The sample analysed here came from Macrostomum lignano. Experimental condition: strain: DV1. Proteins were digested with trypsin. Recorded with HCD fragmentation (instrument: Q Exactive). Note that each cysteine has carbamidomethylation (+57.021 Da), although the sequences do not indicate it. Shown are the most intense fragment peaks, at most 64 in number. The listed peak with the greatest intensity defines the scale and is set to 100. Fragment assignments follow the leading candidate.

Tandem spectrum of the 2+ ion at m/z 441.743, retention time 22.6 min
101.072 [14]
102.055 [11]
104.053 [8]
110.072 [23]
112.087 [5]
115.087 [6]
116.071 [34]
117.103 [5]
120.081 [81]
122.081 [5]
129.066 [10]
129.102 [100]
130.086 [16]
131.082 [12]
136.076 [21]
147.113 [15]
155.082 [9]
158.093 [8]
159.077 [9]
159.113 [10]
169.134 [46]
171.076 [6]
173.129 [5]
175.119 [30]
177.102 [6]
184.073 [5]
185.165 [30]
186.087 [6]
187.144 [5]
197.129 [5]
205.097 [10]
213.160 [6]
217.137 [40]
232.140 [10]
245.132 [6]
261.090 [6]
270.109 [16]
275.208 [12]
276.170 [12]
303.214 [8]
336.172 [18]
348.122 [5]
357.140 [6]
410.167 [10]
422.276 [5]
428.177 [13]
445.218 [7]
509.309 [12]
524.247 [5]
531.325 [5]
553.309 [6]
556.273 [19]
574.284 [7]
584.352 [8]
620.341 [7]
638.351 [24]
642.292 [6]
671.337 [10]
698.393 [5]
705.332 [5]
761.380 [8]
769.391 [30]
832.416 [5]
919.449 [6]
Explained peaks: y1-H2O 129.102, immonium F 120.081, a2 217.137, y6 769.391, y5 638.351, y1-NH3 130.086, y1 147.113, y2 275.208, y4 509.309, immonium E 102.055, immonium M 104.053, y5-H2O 620.341, b2 245.132, internal MES 348.122, y3 422.276
Leading candidate: IMESFKK, 0.99
Molecular formula: C40H67N9O11S
Calculated mass: 881.4681 Da
Matched intensity: 41%
Observed mass: 881.471 Da
Stretches of unproven order: none